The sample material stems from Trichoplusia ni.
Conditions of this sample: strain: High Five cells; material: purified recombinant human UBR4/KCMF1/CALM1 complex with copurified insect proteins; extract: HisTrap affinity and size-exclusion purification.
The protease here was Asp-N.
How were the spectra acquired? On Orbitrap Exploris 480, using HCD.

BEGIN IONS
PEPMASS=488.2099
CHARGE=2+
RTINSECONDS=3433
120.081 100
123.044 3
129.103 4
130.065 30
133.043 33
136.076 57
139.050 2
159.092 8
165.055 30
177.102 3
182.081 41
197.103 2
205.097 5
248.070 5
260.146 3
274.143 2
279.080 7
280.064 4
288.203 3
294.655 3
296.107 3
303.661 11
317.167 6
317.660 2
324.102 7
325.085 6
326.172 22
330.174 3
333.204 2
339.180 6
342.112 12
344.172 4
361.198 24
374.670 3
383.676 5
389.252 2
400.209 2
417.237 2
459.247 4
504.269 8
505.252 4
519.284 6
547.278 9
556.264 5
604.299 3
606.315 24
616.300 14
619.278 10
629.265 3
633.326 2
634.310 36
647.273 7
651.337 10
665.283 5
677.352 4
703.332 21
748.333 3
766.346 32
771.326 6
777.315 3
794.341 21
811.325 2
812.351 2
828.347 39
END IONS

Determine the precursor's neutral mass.
974.405 Da; that is (m/z − 1.00728) times 2.

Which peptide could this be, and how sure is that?
FGRWSC[+57.0215]Y
How sure: firm
Other contenders: nothing close

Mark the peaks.
120.08 is imm. F, 133.04 is imm. C(cam), 136.08 is imm. Y, 159.09 is imm. W, 177.10 is a2, 182.08 is y1, 205.10 is b2, 248.07 is int. SC[+57.0215], 274.14 is b4 2+, 317.66 is b5 2+, 324.10 is y2-H2O, 333.20 is a3, 342.11 is y2, 344.17 is b3-NH3, 361.20 is b3, 400.21 is int. GRW, 519.28 is a4, 547.28 is b4, 606.32 is a5, 616.30 is b5-H2O, 634.31 is b5, 766.35 is a6, 771.33 is y5, 777.32 is b6-NH3, 794.34 is b6, 811.33 is y6-NH3, 828.35 is y6

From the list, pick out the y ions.
y1, y2, y5 and y6.

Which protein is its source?
Ribosomal protein S5 (LOC113492600, Q4VM05), residues 35 to 41; it is shared, with other genes numbering 1.